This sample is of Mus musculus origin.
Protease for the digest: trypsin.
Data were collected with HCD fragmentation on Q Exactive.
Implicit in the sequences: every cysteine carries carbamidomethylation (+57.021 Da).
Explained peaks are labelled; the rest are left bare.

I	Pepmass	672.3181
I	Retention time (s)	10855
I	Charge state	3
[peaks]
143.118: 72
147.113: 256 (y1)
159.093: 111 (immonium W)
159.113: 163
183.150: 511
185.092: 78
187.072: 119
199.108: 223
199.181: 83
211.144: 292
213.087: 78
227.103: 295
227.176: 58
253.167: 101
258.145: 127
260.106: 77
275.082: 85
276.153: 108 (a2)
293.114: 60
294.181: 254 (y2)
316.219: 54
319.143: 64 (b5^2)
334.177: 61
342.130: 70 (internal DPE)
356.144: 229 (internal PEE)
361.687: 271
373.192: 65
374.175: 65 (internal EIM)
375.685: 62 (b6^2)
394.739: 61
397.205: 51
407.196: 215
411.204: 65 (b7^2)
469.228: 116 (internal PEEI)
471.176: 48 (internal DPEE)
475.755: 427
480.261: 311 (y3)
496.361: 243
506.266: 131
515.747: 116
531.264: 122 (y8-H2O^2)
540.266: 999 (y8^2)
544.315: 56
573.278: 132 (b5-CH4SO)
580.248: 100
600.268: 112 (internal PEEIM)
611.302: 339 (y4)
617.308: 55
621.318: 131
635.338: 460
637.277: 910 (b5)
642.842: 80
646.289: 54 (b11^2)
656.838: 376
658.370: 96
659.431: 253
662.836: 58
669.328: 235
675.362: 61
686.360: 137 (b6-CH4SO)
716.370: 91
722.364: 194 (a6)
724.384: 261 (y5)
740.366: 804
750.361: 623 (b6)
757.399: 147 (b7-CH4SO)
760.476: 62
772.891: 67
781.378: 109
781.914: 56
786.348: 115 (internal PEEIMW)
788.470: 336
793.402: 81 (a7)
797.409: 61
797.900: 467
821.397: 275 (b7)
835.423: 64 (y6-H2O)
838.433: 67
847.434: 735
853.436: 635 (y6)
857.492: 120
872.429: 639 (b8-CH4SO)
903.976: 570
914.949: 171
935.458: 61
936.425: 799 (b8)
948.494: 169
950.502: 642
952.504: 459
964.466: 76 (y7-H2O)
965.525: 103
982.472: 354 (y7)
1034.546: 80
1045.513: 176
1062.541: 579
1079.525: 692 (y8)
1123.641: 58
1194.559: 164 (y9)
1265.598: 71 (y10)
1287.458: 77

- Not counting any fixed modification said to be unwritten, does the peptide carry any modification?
  Yes, it has oxidation on M1.

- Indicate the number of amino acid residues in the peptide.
  Its length is 16 residues.

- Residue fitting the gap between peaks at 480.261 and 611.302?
  The two peaks differ by 131.041; this matches methionine (M), residue mass 131.040.

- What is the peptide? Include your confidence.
    M[+15.9949]REFGIADPEEIMWFK (near certain)
Looks chimeric with: LRLLYECNPIAYVMEK, charge 3, m/z 671.35; its peaks: y3 407.196, b4 496.361, y4 506.266, y5 669.328, y6 740.366, b6 788.470, b7 948.494, y8 950.502, b8 1062.541